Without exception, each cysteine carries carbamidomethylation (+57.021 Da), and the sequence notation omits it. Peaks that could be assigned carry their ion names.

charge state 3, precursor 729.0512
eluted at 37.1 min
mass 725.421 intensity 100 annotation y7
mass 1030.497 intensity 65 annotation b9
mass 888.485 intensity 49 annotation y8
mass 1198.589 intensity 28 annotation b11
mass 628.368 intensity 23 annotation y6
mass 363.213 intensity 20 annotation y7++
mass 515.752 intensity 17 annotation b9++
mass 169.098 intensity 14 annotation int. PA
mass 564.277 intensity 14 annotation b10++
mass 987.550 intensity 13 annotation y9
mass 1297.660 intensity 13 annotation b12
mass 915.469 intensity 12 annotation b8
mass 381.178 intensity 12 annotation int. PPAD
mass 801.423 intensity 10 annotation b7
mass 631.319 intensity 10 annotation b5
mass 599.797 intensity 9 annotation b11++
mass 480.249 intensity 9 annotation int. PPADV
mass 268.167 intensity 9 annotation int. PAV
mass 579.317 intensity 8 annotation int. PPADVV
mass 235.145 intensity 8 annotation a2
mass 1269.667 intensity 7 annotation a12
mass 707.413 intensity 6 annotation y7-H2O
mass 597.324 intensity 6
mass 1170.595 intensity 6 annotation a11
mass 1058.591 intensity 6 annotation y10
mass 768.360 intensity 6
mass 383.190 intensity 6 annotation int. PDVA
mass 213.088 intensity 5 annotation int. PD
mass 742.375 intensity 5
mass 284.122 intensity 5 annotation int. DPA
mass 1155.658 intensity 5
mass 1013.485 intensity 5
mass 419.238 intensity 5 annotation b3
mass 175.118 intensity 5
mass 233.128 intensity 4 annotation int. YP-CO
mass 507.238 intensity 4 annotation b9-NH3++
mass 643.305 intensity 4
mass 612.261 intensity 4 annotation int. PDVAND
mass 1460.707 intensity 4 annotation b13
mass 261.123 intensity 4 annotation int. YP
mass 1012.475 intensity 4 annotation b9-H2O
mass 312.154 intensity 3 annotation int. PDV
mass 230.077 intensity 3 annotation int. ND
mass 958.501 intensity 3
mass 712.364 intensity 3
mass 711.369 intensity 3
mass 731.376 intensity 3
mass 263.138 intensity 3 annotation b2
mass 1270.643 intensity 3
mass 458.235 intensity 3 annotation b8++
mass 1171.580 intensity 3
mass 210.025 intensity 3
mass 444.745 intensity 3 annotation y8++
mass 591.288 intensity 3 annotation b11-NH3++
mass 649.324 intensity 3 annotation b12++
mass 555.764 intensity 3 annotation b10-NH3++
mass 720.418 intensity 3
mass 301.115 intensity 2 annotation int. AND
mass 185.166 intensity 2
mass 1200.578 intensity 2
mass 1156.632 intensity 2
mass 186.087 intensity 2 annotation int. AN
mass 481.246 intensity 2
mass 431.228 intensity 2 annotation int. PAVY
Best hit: YVRPDVANDPAVYPPADVVK - high
Chemical formula: C100H153N25O30
Theoretical neutral mass: 2184.1215 Da
Share of listed intensity explained: 89%
Cleavages seen: 11 of 19
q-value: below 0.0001
Residues the ladder does not order: Y1-V2, P4-D5, V6-A7, P15-K20

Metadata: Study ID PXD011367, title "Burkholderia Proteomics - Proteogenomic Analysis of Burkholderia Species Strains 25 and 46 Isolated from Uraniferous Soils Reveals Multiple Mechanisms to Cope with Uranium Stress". The analysed material came from Burkholderia sp. H5.7(2011). Conditions of this sample: strain: SRS-46; genome: SAMN08567954; material: cells; treatment: uranyl nitrate; dose: 1000 µM uranium; time: 1 day; medium: 4 M medium with 0.04% yeast extract. Enzymatic digestion was performed using trypsin. Mass spectrometer: Q Exactive.